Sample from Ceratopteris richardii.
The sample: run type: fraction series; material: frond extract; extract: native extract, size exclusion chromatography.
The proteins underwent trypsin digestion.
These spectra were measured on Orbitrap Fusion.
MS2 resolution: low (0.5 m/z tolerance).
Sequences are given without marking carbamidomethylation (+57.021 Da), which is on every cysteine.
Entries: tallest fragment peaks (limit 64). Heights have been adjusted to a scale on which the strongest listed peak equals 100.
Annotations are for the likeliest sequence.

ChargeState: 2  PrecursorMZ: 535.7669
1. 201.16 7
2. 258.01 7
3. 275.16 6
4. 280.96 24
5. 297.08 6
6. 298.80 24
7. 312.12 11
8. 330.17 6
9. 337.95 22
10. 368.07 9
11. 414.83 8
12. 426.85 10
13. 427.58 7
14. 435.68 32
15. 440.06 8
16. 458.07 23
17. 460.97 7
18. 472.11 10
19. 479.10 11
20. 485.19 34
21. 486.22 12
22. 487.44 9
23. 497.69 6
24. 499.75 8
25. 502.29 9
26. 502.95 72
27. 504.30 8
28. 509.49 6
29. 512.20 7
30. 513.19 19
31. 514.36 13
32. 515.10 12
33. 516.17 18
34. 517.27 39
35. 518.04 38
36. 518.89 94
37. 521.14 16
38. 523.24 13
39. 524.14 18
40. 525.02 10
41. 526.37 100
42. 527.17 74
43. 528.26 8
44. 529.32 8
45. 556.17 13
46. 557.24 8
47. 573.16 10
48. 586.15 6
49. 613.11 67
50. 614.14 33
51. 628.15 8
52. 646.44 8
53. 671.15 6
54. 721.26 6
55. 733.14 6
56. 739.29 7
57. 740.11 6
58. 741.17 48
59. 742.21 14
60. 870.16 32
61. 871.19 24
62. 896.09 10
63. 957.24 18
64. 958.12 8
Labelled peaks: y2 +YR 337.95, y3 +F 485.19, y4 +A 556.17, y5 +G 613.11, y6 +Q 741.17, y7 +E 870.16, y7 2+ 435.68, y8 +S 957.24, y8 2+ 479.10, b3 +LSE 330.17, b4 +Q 458.07, b5 +G 515.10, b6 +A 586.15, b7 +F 733.14, b8 +Y 896.09, b4-H2O 440.06, parent-H2O 2+ 526.37, y3 13C 486.22, y5 13C 614.14, y6 13C 742.21, y8 13C 958.12
Best hit: LSEQGAFYR 99%
Elemental formula: C48H71N13O15; Calculated mass: 1069.5193 Da; Intensity explained: 42%; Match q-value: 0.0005; Observed mass: 1069.519 Da; Order not shown by the fragments: none